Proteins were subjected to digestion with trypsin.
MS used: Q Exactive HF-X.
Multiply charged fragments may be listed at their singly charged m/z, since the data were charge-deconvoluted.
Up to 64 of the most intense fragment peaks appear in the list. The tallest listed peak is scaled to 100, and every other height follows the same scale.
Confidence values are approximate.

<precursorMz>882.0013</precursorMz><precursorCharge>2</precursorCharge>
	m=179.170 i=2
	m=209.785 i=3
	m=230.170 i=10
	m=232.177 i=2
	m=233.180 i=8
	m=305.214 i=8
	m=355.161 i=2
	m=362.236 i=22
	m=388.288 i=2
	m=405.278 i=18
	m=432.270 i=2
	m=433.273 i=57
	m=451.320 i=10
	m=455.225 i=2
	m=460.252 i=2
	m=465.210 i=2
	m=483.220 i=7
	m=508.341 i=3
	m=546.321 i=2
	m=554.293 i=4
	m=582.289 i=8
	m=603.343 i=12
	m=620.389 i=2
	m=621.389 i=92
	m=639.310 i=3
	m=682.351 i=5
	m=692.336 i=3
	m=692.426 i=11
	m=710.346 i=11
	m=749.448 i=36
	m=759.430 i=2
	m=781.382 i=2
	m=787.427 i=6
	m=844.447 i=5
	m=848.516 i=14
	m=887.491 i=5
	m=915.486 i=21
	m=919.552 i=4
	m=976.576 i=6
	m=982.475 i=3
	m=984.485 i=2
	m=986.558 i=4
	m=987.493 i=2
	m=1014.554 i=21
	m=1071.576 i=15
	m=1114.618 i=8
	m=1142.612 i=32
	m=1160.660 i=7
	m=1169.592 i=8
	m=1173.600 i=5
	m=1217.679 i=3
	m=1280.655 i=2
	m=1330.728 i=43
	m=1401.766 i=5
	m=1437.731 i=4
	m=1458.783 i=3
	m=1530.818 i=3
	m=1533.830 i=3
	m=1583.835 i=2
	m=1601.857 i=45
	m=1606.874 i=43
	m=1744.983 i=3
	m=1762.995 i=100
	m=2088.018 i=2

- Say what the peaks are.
  451.320 is y1 +K(+304.21), 508.341 is y2 +G, 621.389 is y3 +P(+15.99), 692.426 is y4 +A, 749.448 is y5 +G, 848.516 is y6 +V, 919.552 is y7 +A, 976.576 is y8 +G, 1160.660 is y10 +PS, 1217.679 is y11 +G, 1330.728 is y12 +P(+15.99), 1401.766 is y13 +A, 362.236 is b1 +(+304.21)-G, 433.273 is b2 +A, 546.321 is b3 +P(+15.99), 603.343 is b4 +G, 787.427 is b6 +PS, 844.447 is b7 +G, 915.486 is b8 +A, 1014.554 is b9 +V, 1071.576 is b10 +G, 1142.612 is b11 +A, 405.278 is a2, 759.430 is a6, 887.491 is a8, 986.558 is a9, 1114.618 is a11, 1762.995 is prec, 355.161 is int. P(+15.99)GPS, 483.220 is int. P(+15.99)GPSGA, 305.214 is tag ion

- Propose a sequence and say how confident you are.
  1. (+304.21)-GAP(+15.99)GPSGAVGAP(+15.99)GK(+304.21), probability 90%